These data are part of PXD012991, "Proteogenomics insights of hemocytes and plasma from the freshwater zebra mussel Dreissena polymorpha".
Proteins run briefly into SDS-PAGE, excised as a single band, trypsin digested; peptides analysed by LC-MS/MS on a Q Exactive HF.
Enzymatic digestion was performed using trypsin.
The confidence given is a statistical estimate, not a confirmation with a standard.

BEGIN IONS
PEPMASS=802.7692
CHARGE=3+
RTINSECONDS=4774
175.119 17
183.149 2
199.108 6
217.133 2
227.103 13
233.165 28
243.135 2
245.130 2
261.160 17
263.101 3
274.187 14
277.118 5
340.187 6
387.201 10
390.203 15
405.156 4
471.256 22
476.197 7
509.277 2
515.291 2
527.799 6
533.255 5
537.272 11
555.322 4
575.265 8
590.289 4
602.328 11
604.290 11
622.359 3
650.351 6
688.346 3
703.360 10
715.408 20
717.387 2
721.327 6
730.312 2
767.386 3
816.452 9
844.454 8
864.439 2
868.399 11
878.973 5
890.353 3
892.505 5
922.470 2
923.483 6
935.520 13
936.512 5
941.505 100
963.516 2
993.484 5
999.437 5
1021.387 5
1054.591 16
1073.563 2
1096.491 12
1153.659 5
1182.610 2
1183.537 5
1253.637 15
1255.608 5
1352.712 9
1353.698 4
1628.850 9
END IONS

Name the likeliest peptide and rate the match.
FLEFIKPFC[Carbamidomethyl]AVLPEISKPDR
Estimated confidence: confident, 99%

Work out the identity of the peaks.
175.119 (y1) | 199.108 (int(PE-CO)) | 217.133 (int(PF-CO)) | 227.103 (int(PE)) | 233.165 (a2) | 243.135 (int(LE)) | 245.130 (int(PF)) | 261.160 (b2) | 277.118 (int(EF)) | 340.187 (int(LPE)) | 387.201 (y3) | 390.203 (b3) | 471.256 (y8^2+) | 476.197 (int(PFC[Carbamidomethyl]A)) | 509.277 (a4) | 515.291 (y4) | 527.799 (y9^2+) | 533.255 (int(KPFC[Carbamidomethyl])) | 537.272 (b4) | 575.265 (int(PFC[Carbamidomethyl]AV)) | 602.328 (y5) | 622.359 (a5) | 650.351 (b5) | 688.346 (int(PFC[Carbamidomethyl]AVL)) | 715.408 (y6) | 844.454 (y7) | 878.973 (y15^2+) | 923.483 (y8-H2O) | 935.520 (y16^2+) | 941.505 (y8) | 1054.591 (y9) | 1073.563 (y18^2+) | 1153.659 (y10) | 1182.610 (b9) | 1253.637 (b10) | 1352.712 (b11) | 1628.850 (y14)

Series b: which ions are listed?
b2, b3, b4, b5, b9, b10 and b11.

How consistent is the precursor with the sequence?
The m/z should be 802.7679 in theory, so the error is +1.7 ppm.